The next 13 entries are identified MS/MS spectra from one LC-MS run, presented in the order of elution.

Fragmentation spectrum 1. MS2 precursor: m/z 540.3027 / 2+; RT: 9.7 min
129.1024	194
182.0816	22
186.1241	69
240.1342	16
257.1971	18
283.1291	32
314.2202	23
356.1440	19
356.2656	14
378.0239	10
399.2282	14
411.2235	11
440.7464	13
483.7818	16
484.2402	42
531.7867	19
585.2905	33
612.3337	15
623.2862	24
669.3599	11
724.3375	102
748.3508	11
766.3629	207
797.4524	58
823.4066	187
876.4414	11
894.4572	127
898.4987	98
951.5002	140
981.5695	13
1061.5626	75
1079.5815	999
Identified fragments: y1 +Y (182.0816), y6 (623.2862), y7 +T (724.3375), y8 +V (823.4066), y9 +K (951.5002), b2 +KK (257.1971), b3 +V (356.2656), precursor-NH3(2+) (531.7867)
Match: KKVTGGRNGY [99%]
PTMs: none; Elemental formula: C46H78N16O14; Precursor error: +2.3 ppm; Bond coverage: 5 of 9
Further peaks fit a co-eluting peptide: GKKPEEKTY, 2+, precursor 540.29. Ions: b2 (186.1241), y2 (283.1291), b3 (314.2202), y3 (411.2235), b6 (669.3599), y6 (766.3629), b7 (797.4524), y7 (894.4572), b8 (898.4987)

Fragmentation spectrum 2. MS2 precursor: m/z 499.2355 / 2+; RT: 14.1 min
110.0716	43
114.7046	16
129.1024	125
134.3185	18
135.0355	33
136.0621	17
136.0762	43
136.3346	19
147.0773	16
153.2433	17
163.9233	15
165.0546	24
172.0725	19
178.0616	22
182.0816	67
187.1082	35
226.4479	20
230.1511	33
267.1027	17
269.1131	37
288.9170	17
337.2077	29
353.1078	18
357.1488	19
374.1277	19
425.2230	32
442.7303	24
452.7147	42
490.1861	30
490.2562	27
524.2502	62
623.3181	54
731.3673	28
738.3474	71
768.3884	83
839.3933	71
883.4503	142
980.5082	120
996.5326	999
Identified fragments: y2 +TM[Oxidation] (267.1027), y4 +TR (524.2502), y5 +V (623.3181), y6 +D (738.3474), y7 +T (839.3933), b7 (731.3673)
Match: GTTDVTRTM[Oxidation] [90%]
PTMs: oxidation on M9; Elemental formula: C38H68N12O17S; Precursor error: +1.8 ppm; Bond coverage: 5 of 8

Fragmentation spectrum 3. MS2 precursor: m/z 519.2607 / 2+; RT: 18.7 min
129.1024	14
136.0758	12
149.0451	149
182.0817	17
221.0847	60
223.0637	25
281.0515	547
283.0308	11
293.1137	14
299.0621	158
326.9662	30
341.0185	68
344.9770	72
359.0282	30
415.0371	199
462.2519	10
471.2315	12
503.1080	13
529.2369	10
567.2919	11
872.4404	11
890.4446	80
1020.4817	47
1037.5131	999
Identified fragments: y5 (567.2919), b4 (471.2315), b8 (872.4404), precursor (1037.5131)
Match: RQADRASSF [90%]
PTMs: none; Elemental formula: C42H68N16O15; Precursor error: +1.8 ppm; Bond coverage: 2 of 8

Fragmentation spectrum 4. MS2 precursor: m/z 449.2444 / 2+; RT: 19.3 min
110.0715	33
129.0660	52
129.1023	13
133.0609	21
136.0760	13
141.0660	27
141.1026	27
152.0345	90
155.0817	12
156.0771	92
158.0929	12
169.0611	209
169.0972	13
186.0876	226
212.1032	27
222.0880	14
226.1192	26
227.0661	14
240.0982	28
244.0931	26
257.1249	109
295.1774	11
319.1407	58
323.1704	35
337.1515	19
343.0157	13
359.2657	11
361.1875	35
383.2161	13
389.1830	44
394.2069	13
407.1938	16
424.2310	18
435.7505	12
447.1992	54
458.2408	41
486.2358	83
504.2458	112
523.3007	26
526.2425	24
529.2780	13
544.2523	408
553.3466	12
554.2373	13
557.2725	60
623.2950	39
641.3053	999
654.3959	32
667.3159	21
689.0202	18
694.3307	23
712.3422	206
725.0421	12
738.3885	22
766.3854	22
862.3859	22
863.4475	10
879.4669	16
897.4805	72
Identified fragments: y3 +KVL (359.2657), y5 +GH (553.3466), y6 +T (654.3959), b2 +DQ (244.0931), b6 (667.3159), b7 +V (766.3854), y7-NH3(2+) (383.2161), b2-NH3 (227.0661), a7 (738.3885), precursor (897.4805), immonium H (110.0715)
Match: DQTGHKVL [90%]
PTMs: none; Elemental formula: C38H64N12O13; Precursor error: +3.0 ppm; Bond coverage: 5 of 7

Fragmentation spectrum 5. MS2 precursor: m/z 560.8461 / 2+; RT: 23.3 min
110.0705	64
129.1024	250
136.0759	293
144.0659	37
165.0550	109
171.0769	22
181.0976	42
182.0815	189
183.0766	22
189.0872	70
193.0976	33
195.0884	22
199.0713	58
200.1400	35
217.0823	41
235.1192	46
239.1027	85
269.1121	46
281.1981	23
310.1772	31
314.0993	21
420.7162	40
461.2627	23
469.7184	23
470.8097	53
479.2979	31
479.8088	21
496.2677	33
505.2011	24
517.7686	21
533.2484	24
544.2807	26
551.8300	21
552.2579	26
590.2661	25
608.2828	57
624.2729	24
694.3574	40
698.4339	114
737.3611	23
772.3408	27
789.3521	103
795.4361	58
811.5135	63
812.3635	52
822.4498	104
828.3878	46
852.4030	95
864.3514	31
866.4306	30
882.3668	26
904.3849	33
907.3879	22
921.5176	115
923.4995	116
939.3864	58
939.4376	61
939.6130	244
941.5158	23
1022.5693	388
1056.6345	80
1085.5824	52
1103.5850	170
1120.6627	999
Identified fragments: y1 +Y (182.0815), y2 +K (310.1772), b6 (698.4339), b7 +L (811.5135), b8 +K (939.6130), b3-H2O (281.1981), immonium Y (136.0759)
Match: GKIRKDLKY [90%]
PTMs: none; Elemental formula: C51H89N15O13; Precursor error: +1.1 ppm; Bond coverage: 3 of 8
Further peaks fit a co-eluting peptide: DTDPHTNTGY, 2+, precursor 560.73. Ions: b2 (217.0823), y2 (239.1027), y7 (789.3521), b8 (882.3668), y8 (904.3849), b9 (939.3864)

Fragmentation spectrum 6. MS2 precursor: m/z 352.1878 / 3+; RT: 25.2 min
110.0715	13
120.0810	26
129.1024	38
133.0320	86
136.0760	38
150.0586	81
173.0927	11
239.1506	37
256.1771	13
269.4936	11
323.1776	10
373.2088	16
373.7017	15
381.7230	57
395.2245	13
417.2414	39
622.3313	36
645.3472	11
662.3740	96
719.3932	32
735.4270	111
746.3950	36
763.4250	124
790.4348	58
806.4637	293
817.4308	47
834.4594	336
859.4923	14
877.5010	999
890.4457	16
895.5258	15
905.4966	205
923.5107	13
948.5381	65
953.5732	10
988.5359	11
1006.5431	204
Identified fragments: y1 +M (150.0586), y7(2+) (395.2245), b7 (834.4594), b8 +A (905.4966), b7-NH3 (817.4308), a7 (806.4637), a8 (877.5010), immonium H (110.0715)
Match: HQAQKLQAM [85%]
PTMs: none; Elemental formula: C44H75N15O13S; Precursor error: +2.5 ppm; Bond coverage: 3 of 8

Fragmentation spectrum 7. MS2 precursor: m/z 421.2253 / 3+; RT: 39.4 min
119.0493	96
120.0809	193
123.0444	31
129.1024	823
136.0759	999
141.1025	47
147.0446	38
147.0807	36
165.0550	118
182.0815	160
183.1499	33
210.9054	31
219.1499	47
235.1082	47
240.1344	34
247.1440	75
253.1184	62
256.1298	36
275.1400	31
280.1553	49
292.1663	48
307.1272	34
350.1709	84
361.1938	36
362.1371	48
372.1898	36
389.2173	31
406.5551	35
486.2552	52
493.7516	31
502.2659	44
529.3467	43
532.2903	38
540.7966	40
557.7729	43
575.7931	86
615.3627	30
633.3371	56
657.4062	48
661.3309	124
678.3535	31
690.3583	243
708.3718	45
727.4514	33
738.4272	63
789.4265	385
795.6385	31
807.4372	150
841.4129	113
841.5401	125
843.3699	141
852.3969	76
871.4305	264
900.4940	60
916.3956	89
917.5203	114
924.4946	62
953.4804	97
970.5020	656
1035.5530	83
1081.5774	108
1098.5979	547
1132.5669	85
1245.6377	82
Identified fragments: y1 +Y (182.0815), y6 (871.4305), y7 +V (970.5020), y8 +K (1098.5979), b2 +YK (292.1663), b8(2+) (540.7966), y2-NH3(2+) (147.0807), y7-NH3 (953.4804), y8-NH3 (1081.5774), b2-NH3 (275.1400), internal VF-CO (219.1499), internal VF (247.1440), internal VFRE (532.2903), immonium F (120.0809), immonium Y (136.0759)
Match: YKVFREEKY [99%]
PTMs: none; Elemental formula: C60H88N14O16; Precursor error: +3.0 ppm; Bond coverage: 4 of 8

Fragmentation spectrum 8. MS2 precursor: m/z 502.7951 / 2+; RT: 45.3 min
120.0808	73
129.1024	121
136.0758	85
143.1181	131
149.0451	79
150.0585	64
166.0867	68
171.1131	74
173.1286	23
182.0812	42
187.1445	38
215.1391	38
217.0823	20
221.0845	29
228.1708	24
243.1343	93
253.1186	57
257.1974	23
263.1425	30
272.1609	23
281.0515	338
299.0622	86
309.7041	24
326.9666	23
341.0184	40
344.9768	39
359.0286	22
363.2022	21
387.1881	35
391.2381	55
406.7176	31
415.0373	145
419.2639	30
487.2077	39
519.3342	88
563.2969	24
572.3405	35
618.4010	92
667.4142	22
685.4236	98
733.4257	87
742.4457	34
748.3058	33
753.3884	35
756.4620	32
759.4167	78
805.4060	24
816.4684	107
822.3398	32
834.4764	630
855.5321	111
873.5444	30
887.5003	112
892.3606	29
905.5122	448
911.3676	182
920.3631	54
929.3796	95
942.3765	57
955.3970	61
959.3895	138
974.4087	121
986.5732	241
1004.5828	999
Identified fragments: y1 +M (150.0585), y2 +L (263.1425), y3 +K (391.2381), y4 +K (519.3342), y5 +V (618.4010), y5(2+) (309.7041), y6 +D (733.4257), y7 +T (834.4764), y8 +A (905.5122), b2 +VA (171.1131), b3 +T (272.1609), b4 +D (387.1881), b7 +VKK (742.4457), b8 +L (855.5321), y7-H2O (816.4684), y8-H2O (887.5003), b8-H2O(2+) (419.2639), a2 (143.1181), precursor (1004.5828)
Match: VATDVKKLM [99%]
PTMs: none; Elemental formula: C44H81N11O13S; Precursor error: +2.0 ppm; Bond coverage: 8 of 8

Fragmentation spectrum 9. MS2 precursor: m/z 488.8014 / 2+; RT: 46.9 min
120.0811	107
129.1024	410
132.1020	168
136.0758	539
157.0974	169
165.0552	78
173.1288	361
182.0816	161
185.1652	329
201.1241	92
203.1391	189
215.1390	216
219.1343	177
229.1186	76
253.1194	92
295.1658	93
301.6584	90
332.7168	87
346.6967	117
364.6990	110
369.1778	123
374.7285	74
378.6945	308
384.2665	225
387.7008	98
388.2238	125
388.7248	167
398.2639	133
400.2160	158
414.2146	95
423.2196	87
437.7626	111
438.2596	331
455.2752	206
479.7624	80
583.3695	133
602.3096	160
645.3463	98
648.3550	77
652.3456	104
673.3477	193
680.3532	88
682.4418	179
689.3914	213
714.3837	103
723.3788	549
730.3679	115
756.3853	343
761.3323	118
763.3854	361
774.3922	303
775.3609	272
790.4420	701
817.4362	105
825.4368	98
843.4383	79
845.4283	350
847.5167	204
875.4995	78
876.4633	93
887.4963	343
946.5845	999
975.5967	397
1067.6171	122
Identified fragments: y1 +Y (182.0816), y2 +I (295.1658), b4 (455.2752), b5 +K (583.3695), b6 +V (682.4418), b7(2+) +I (398.2639), b4-H2O(2+) (219.1343), b6-H2O(2+) (332.7168), immonium Y (136.0758)
Match: GQRLKVIY [90%]
PTMs: none; Elemental formula: C45H77N13O11; Precursor error: +1.7 ppm; Bond coverage: 4 of 7

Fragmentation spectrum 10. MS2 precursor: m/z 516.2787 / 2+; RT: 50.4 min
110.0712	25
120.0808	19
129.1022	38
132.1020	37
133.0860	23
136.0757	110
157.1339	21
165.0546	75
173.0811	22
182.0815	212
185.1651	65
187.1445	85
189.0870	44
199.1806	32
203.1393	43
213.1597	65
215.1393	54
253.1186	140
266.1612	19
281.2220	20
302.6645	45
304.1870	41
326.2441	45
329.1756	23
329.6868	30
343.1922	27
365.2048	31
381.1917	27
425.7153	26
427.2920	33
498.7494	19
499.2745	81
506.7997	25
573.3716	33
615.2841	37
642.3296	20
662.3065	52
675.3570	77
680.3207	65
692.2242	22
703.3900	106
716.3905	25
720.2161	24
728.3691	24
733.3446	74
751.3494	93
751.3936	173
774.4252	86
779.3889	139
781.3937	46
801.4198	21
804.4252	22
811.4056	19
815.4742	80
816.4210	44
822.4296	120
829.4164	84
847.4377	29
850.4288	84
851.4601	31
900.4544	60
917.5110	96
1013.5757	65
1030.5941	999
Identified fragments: y1 +L (132.1020), y2 +A (203.1393), y3 +T (304.1870), y5 +RL (573.3716), y7 +NQ (815.4742), b5 (615.2841), b6 +L (728.3691), b7 +T (829.4164), b8 +A (900.4544), b7-H2O (811.4056), a2 (189.0870), a7 (801.4198)
Match: DTNQRLTAL [90%]
PTMs: none; Elemental formula: C42H74N14O16; Precursor error: +2.1 ppm; Bond coverage: 6 of 8

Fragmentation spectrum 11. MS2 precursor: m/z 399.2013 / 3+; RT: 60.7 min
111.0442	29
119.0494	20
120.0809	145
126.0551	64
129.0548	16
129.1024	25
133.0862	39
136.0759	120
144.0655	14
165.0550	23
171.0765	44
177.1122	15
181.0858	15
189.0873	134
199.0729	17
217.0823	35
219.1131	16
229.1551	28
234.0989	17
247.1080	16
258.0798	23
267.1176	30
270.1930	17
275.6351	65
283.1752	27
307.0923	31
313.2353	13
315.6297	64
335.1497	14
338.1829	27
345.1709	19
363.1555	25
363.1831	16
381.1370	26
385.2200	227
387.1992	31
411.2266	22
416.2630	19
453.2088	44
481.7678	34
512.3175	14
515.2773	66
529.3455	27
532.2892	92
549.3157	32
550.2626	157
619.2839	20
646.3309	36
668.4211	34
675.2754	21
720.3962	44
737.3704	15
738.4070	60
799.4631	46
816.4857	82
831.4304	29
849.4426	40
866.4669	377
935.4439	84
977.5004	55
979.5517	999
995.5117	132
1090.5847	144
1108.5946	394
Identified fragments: y2 +RY (338.1829), y3 +D (453.2088), y4 +P (550.2626), y4(2+) (275.6351), b2 +RL (270.1930), b3 +D (385.2200), b4 +F (532.2892), b5 +N (646.3309), immonium F (120.0809), immonium Y (136.0759)
Match: RLDFNPDRY [99%]
PTMs: none; Elemental formula: C53H78N16O16; Precursor error: +3.3 ppm; Bond coverage: 6 of 8

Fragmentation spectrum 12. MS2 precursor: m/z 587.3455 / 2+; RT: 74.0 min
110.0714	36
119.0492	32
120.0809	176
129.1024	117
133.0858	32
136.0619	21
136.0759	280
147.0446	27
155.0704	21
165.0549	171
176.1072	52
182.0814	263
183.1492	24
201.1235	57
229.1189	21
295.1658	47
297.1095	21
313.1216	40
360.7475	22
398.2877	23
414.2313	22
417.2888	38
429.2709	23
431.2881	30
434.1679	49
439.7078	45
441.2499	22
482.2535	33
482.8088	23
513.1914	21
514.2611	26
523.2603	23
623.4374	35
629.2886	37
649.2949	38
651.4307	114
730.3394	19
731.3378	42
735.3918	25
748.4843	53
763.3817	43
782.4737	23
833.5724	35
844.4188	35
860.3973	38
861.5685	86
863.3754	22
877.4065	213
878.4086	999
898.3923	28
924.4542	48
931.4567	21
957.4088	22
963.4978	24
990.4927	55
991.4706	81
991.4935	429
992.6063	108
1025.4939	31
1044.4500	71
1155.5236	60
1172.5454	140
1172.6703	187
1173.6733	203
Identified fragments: y1 +Y (182.0814), y2 +M (313.1216), y4 +PI (523.2603), b3 +RKI (398.2877), b6 +PGV (651.4307), b7 +P (748.4843), b8 +I (861.5685), b8(2+) (431.2881), b9 +M (992.6063), a6 (623.4374), a8 (833.5724), immonium Y (136.0759)
Match: RKIPGVPIMY [99%]
PTMs: none; Elemental formula: C55H92N14O12S; Precursor error: +2.1 ppm; Bond coverage: 5 of 9

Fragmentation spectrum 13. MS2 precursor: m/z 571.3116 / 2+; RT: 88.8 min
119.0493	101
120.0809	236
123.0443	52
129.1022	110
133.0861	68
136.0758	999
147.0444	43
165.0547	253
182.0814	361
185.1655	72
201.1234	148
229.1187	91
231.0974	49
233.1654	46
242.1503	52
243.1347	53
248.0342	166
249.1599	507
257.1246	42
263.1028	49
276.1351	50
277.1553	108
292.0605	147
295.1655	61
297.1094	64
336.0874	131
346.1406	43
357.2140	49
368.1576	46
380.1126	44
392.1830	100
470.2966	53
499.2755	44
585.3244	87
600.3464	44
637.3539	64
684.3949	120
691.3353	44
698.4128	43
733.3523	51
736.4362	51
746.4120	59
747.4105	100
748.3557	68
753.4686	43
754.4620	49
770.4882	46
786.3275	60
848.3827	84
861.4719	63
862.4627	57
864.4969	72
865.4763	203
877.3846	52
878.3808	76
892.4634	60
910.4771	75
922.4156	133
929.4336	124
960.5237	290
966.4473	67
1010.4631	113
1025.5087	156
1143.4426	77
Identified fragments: y1 +Y (182.0814), y2 +I (295.1655), b2 +VE (229.1187), b3 +K (357.2140), b4 +L (470.2966), b5 +D (585.3244), b6 +V (684.3949), y2-H2O (277.1553), a2 (201.1234), immonium Y (136.0758)
Match: VEKLDVYIY [99%]
PTMs: none; Elemental formula: C55H84N10O16; Precursor error: +1.7 ppm; Bond coverage: 7 of 8

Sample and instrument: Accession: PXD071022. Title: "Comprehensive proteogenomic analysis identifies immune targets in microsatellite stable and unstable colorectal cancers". The sample was taken from Homo sapiens. Sample conditions: material: primary tumor tissue (colon); clinical group: colorectal adenocarcinoma; extract: HLA class I peptides (W6/32 immunoprecipitation). Digestion: none; peptides measured without protease treatment. What were the spectra measured on? Orbitrap Ascend.